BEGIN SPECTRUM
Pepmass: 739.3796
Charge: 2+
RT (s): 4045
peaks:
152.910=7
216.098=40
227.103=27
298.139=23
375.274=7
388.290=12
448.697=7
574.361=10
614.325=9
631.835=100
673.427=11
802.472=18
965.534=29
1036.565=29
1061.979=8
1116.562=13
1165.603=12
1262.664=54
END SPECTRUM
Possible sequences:
1. TNPEAYEVADKLK (0.99)
Modified residues: none
Chemical formula: C65H104N16O23
Intensity explained: 88%
Cleavages seen: 8 of 12
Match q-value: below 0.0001
Source protein: Aspartate--tRNA(Asp/Asn) ligase (aspS, O67589)
Residues: 61-73
Order taken from the database: T1-N2, A9-D10, K11-K13
Labelled peaks: 216.098 b2 | 227.103 int(PE) | 298.139 int(PEA) | 388.290 y3 | 574.361 y5 | 631.835 y11 2+ | 673.427 y6 | 802.472 y7 | 965.534 y8 | 1036.565 y9 | 1165.603 y10 | 1262.664 y11

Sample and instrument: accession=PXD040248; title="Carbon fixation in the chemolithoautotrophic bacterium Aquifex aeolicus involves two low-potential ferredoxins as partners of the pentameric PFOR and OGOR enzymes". Sample source (organism): Aquifex aeolicus. Sample conditions: strain: VF5; material: cells; medium: SME mineral medium with H2/CO2 and thiosulfate; time: late exponential phase; extract: soluble fraction. The digestion used trypsin. The instrument in this experiment was Q Exactive; ions were fragmented by HCD.